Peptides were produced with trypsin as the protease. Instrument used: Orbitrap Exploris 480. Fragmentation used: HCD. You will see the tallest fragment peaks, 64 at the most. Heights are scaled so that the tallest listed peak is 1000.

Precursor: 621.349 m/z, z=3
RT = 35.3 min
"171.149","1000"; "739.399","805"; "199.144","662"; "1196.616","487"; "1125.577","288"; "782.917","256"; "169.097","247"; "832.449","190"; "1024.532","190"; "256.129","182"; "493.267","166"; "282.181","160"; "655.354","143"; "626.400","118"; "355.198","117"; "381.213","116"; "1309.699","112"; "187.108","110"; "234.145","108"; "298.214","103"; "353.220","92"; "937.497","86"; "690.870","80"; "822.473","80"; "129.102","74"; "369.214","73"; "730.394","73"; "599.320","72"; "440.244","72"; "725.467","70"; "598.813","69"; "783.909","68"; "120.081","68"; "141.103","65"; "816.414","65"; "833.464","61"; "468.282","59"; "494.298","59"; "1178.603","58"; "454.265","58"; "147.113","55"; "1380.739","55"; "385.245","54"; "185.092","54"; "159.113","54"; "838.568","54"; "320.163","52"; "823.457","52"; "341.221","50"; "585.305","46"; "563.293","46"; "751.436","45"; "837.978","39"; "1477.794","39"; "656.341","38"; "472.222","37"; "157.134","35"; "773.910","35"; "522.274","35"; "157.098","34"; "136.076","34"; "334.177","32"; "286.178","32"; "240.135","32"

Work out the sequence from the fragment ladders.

At charge 3+, a precursor m/z of 621.349 gives a neutral mass of 1861.025 Da.

y series, reading in from the C-terminus, initial value water plus a proton (19.018):
y1 147.113: +128.095 = K
y2 234.145: +87.032 = S
y3 381.213: +147.068 = F
y4 494.298: +113.085 = L/I
y6 751.436: +257.138 = perhaps E + K, or R + T (order unknown)
y7 822.473: +71.037 = A
y8 937.497: +115.024 = D
y9 1024.532: +87.035 = S
y10 1125.577: +101.045 = T
y11 1196.616: +71.039 = A
y12 1309.699: +113.083 = L/I
y13 1380.739: +71.040 = A
y14 1477.794: +97.055 = P
Intact peptide (MH+) less the final y ion: 384.24 = unidentified residues

For the b series, read from the N-terminus and start from a proton (1.007):
b2 199.144: +198.137 = a mass that would fit V + V
b3 298.214: +99.070 = V
b4 385.245: +87.031 = S

These steps get as far as <gap 198.137>VSPALATSDA<gap 257.138>LFSK, leaving the gaps open. Mass does not tell L from I, so L stands for either.

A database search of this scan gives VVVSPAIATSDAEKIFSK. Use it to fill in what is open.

The gap of 198.137 is VV, calculated 198.137.
The gap of 257.138 is EK, calculated 257.138.
Calculated mass 1861.020 Da; observed 1861.025 Da.

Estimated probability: 0.99
What each peak is: imm. F = 120.08, y1-18 = 129.10, PA-28 internal = 141.10, y1 = 147.11, SP-28 internal = 157.10, VS-28 internal = 159.11, PA internal = 169.10, a2 = 171.15, SP internal = 185.09, VS internal = 187.11, b2 = 199.14, y2 = 234.15, SPA internal = 256.13, PAI internal = 282.18, VVS internal = 286.18, b3 = 298.21, PAIA internal = 353.22, VSPA internal = 355.20, SPAI internal = 369.21, y3 = 381.21, b4 = 385.25, PAIAT internal = 454.27, y4 = 494.30, y10(2+) = 563.29, y11(2+) = 598.81, y11(2+)+i = 599.32, y12(2+) = 655.35, y13(2+) = 690.87, y14-18(2+) = 730.39, y14(2+) = 739.40, y6 = 751.44, y15-18(2+) = 773.91, y15(2+) = 782.92, y7 = 822.47, y16(2+) = 832.45, y8 = 937.50, y9 = 1024.53, y10 = 1125.58, y11-18 = 1178.60, y11 = 1196.62, y12 = 1309.70, y13 = 1380.74, y14 = 1477.79